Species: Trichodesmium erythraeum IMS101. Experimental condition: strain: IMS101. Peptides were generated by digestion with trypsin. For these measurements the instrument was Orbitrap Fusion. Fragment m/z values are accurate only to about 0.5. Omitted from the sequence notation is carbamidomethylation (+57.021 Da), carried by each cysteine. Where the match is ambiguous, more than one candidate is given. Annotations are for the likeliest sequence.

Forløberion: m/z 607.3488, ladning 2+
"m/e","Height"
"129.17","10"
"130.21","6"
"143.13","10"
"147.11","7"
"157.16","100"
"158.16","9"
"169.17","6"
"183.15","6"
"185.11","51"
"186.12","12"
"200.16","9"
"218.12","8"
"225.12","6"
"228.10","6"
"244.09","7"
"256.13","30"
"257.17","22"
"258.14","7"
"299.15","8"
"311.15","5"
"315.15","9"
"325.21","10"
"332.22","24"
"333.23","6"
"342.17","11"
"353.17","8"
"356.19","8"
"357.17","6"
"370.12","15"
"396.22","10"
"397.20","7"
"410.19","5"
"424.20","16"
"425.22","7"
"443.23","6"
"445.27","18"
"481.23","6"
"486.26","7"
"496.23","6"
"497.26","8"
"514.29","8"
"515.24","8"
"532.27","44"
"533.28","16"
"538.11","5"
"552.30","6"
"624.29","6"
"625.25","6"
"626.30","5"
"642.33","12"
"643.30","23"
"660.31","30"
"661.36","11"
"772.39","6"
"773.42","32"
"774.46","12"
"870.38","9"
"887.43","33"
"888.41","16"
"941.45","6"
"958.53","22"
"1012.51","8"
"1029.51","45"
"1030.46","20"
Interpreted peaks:
mz,ion
147.11,y1+
157.16,a2+
185.11,b2+
200.16,y2-H2O+
218.12,y2+
228.10,a3+
256.13,b3+
299.15,a4+
315.15,y3-NH3+
332.22,y3+
424.20,b5-NH3+
445.27,y4+
514.29,y5-H2O+
515.24,y5-NH3+ or y10++
532.27,y5+
533.28,y5+ isotope
642.33,y6-H2O+
643.30,y6-NH3+
660.31,y6+
661.36,y6+ isotope
773.42,y7+
774.46,y7+ isotope
870.38,y8-NH3+
887.43,y8+
888.41,y8+ isotope
941.45,y9-NH3+
958.53,y9+
1012.51,y10-NH3+
1029.51,y10+
1030.46,y10+ isotope
Interpretation: AIAANLQSLNAK (99%)
Chemical formula: C52H92N16O17
Calculated mass: 1212.6826 Da
Precursor mass error: +0.3 ppm
Backbone bonds with an ion: 10 of 11
Source protein: AMP-dependent synthetase and ligase (Tery_2109, Q113H9)
Organism: Trichodesmium erythraeum